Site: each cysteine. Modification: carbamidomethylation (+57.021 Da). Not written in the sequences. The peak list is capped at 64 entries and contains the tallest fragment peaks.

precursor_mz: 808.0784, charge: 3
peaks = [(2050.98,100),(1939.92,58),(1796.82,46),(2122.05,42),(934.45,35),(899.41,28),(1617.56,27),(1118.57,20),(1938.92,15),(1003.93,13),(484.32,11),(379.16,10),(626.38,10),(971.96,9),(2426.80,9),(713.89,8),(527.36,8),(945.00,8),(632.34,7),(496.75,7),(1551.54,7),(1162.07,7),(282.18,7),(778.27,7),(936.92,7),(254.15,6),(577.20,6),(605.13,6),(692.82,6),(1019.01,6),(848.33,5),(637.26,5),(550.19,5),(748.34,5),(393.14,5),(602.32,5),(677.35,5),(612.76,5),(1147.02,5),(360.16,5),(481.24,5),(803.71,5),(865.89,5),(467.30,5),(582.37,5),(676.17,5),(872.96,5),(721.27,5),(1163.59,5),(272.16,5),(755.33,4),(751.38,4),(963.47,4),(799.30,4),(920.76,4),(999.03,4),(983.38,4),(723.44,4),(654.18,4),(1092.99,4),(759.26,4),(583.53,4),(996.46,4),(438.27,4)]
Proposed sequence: VSLALAAPSVMKEESNFDEGTVK, fairly high
Mods: none
Molecular formula: C105H172N26O37S
Theoretical neutral mass: 2421.2097 Da
Mass error: +1.5 ppm
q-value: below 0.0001
From protein: Alpha-2-macroglobulin family protein (SAMN05444388_103406, A0A1M5LCA2)
Position in protein: 1204-1226
Taxon: Flavobacterium johnsoniae
Order not shown by the fragments: L3-L5, S9-E14, S15-K23
Assignments:
272.16  int SLA
282.18  b3-H2O
484.32  b5
626.38  b7
713.89  b14²⁺
723.44  b8
748.34  y13-H2O²⁺
934.45  y17²⁺
996.46  y9
1118.57  y21²⁺
1162.07  y22²⁺
1796.82  y16
1938.92  y18

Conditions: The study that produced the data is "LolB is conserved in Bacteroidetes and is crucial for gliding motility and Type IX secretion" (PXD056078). Taxon: Flavobacterium johnsoniae. The peptides come from proteins digested with trypsin. Instrument of acquisition: timsTOF Pro.